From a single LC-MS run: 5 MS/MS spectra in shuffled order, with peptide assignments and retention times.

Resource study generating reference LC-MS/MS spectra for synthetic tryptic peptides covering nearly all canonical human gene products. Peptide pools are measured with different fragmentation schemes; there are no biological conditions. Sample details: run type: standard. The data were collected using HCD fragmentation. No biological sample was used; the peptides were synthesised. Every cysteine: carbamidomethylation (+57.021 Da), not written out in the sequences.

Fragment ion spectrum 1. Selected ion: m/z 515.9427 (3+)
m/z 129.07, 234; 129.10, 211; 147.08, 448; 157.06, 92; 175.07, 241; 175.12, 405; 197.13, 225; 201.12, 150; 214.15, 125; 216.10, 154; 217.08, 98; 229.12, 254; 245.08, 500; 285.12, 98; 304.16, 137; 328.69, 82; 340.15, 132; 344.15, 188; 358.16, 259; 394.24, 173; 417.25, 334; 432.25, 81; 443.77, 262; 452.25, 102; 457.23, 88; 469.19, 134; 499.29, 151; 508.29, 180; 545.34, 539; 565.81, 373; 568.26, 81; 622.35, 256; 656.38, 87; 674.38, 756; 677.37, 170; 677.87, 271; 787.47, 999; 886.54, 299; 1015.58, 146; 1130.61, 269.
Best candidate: SSQLDEVLEKLER (very strong)
Peaks accounted for: a2 at 147.08, b2-H2O at 157.06, b2 at 175.07, y1 at 175.12, internal LD-CO at 201.12, internal SQ at 216.10, internal DE-CO at 217.08, internal LD at 229.12, internal DE at 245.08, b3-H2O at 285.12, y2 at 304.16, y5-H2O^2+ at 328.69, internal LDE-H2O at 340.15, internal DEV at 344.15, internal LDE at 358.16, y6^2+ at 394.24, y3 at 417.25, y7^2+ at 443.77, internal LDEV at 457.23, y8-H2O^2+ at 499.29, y8^2+ at 508.29, y4 at 545.34, y9^2+ at 565.81, y10^2+ at 622.35, y5-H2O at 656.38, y5 at 674.38, y11-H2O^2+ at 677.37, y11-NH3^2+ at 677.87, y6 at 787.47, y7 at 886.54, y8 at 1015.58, y9 at 1130.61
Eluted at 45.7 min

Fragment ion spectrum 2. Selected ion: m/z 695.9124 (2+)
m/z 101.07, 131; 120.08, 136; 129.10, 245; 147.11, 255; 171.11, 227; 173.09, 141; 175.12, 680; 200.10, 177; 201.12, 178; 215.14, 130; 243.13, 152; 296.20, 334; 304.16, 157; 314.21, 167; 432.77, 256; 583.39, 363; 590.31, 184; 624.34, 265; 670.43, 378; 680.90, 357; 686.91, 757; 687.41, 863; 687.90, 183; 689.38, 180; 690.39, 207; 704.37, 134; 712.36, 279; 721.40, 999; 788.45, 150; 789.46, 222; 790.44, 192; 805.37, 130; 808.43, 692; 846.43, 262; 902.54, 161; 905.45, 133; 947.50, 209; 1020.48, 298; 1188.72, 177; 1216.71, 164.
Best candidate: LSLLRSPPPPSAR (very strong)
Peaks accounted for: y1 at 175.12, b2 at 201.12, b3-H2O at 296.20, y6-NH3^2+ at 304.16, b3 at 314.21, b8^2+ at 432.77, b5 at 583.39, y6 at 624.34, b6 at 670.43, p-H2O^2+ at 686.91, p-H2O^2+ iso1 at 687.41, y7-NH3 at 704.37, y7 at 721.40, y8 at 808.43, y9-NH3 at 947.50, b12 at 1216.71
Eluted at 30.1 min

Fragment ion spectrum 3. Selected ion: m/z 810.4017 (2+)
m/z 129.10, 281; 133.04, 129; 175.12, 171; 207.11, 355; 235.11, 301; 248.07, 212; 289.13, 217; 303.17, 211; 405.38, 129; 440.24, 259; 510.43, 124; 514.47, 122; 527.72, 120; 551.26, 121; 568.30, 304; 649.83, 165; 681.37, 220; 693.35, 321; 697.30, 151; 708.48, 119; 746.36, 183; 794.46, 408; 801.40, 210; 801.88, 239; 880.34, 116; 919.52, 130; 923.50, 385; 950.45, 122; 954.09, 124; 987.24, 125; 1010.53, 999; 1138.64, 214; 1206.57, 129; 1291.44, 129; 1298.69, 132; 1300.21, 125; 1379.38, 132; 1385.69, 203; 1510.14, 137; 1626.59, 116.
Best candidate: SFSCKSELIQHQR (very strong)
Peaks accounted for: C(cam) immonium at 133.04, y1 at 175.12, a2 at 207.11, b2 at 235.11, internal SC at 248.07, internal CK at 289.13, y2 at 303.17, y3 at 440.24, y4-NH3 at 551.26, y4 at 568.30, y10^2+ at 649.83, y5 at 681.37, y11^2+ at 693.35, b6 at 697.30, y6 at 794.46, p-H2O^2+ at 801.40, p-NH3^2+ at 801.88, y7 at 923.50, y8 at 1010.53, y9 at 1138.64, y10 at 1298.69, y11 at 1385.69
Eluted at 19.7 min

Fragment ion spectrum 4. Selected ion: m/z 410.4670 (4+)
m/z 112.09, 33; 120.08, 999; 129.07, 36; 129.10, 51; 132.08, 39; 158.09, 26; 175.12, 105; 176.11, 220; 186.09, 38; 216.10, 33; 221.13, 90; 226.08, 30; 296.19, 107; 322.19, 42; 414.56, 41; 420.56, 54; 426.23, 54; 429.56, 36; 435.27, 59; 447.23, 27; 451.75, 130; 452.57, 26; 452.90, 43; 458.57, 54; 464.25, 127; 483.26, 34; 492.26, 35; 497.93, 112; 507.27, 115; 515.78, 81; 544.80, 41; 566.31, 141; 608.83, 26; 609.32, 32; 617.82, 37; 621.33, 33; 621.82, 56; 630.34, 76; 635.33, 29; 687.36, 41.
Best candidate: FTNQTQGRDRLFR (very strong)
Peaks accounted for: R-NH3 immonium at 112.09, F immonium at 120.08, y1-NH3 at 158.09, y1 at 175.12, internal TN at 216.10, a2 at 221.13, y4^2+ at 296.19, y2 at 322.19, y10^3+ at 426.23, y3 at 435.27, y7-NH3^2+ at 451.75, y11^3+ at 464.25, y12^3+ at 497.93, y8-NH3^2+ at 515.78, y9-NH3^2+ at 566.31, y10-NH3^2+ at 630.34, y11-NH3^2+ at 687.36
Eluted at 22.2 min

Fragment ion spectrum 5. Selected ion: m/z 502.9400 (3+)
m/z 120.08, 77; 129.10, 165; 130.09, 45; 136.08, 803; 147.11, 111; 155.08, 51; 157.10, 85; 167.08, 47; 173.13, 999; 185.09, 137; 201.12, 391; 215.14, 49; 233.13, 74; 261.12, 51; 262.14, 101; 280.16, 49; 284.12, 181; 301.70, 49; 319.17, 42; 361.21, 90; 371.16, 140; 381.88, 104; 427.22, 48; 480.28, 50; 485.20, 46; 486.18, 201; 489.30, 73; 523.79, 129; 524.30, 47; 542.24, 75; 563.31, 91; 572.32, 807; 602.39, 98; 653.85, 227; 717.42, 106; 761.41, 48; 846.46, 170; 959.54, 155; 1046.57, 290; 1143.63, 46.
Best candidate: SLYPSLEDLKVDK (very strong)
Peaks accounted for: y1-H2O at 129.10, y1-NH3 at 130.09, Y immonium at 136.08, y1 at 147.11, internal PS-CO at 157.10, internal PS-H2O at 167.08, a2 at 173.13, internal PS at 185.09, b2 at 201.12, internal YP-CO at 233.13, internal YP at 261.12, y2 at 262.14, y5^2+ at 301.70, y3 at 361.21, y10^3+ at 381.88, internal PSLE at 427.22, y8^2+ at 480.28, y4 at 489.30, y9^2+ at 523.79, internal PSLED at 542.24, y10-H2O^2+ at 563.31, y10^2+ at 572.32, y5 at 602.39, y11^2+ at 653.85, y6 at 717.42, y7 at 846.46, y8 at 959.54, y9 at 1046.57, y10 at 1143.63
Eluted at 39.6 min